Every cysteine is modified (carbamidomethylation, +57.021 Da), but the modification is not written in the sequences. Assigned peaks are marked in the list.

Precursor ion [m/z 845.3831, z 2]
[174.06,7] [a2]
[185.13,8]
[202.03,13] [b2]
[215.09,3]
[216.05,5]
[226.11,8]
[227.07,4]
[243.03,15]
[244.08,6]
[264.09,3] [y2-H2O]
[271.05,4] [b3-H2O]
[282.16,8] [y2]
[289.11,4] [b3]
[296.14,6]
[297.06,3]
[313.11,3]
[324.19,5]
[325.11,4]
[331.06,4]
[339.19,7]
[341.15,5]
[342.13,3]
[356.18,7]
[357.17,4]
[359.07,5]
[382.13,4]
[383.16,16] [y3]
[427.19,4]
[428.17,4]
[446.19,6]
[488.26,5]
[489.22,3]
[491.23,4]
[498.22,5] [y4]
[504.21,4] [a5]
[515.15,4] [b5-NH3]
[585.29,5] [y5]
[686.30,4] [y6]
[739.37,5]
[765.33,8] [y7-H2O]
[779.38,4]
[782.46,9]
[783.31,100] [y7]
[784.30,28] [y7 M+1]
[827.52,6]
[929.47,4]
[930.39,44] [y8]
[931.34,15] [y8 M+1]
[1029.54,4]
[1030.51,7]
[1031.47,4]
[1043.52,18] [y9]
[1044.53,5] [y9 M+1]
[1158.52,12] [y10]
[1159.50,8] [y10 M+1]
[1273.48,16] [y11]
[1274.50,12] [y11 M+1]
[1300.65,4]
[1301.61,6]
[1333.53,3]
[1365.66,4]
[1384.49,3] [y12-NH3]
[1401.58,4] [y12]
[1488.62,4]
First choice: NSSQDDLFPTSDTPR(+10)
Chance of being right: 99%
Theoretical neutral mass: 1688.7517 Da | Neutral mass: 1688.752 Da | Residues whose order the peaks leave open: N1-S2, P14-R15

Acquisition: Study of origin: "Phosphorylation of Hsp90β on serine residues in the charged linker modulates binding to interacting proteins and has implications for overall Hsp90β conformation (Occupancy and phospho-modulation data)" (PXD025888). organism=Homo sapiens. The data come from Orbitrap Fusion. Fragment tolerance: 0.5 m/z.